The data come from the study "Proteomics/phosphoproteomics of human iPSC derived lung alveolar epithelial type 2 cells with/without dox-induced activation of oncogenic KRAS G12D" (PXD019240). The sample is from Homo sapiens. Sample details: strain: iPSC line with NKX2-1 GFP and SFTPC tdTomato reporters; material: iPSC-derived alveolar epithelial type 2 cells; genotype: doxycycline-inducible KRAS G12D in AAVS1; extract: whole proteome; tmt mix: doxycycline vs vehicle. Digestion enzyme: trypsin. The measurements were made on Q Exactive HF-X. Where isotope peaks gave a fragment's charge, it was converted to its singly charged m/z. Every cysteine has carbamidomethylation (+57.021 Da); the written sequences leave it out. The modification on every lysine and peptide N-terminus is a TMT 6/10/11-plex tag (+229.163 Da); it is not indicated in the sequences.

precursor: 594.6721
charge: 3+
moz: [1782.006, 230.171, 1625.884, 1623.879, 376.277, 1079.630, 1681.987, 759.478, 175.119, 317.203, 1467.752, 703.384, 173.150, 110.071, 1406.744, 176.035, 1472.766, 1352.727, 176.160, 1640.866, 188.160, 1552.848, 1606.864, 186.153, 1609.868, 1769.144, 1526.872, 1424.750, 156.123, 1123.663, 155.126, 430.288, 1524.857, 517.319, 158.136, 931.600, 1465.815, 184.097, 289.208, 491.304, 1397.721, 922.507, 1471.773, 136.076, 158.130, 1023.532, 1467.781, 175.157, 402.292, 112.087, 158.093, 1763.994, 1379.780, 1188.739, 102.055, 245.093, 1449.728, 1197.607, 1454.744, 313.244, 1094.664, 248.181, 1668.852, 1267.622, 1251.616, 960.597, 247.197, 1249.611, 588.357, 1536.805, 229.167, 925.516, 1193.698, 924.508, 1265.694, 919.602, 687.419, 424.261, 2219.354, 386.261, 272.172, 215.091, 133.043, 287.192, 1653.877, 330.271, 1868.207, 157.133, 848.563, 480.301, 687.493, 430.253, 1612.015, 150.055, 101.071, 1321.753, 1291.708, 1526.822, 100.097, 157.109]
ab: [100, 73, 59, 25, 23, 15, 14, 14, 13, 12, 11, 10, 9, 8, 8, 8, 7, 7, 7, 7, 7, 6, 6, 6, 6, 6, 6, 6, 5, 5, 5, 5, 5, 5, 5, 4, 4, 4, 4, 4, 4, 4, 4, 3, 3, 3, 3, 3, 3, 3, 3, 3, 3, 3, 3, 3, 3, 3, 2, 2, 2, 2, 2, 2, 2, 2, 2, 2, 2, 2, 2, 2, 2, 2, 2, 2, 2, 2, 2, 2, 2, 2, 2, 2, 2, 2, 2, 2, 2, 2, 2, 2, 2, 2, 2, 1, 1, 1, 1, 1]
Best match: SISADCAKDK
Estimated confidence: confident
Chemical formula: C67[13C]12H135N16[15N]3O24S
Monoisotopic mass: 1780.9962 Da
Mass error: -1.0 ppm
Matched intensity: 43%
Bond coverage: 9 of 9
Measured neutral mass: 1780.994 Da
Stretches of unproven order: none
Peak labels:
- prec+, 1782.01
- whole tag, 230.17
- y1+, 376.28
- y5+, 1079.63
- b1+, 317.20
- b5+, 703.38
- b9+, 1406.74
- y8+, 1352.73
- b2+, 430.29
- b3+, 517.32
- y9+, 1465.82
- a1+, 289.21
- y2+, 491.30
- a2+, 402.29
- b4+, 588.36
- y7+, 1265.69
- y4+, 919.60
- immonium C(cam), 133.04
- y3+, 848.56
- b8+, 1291.71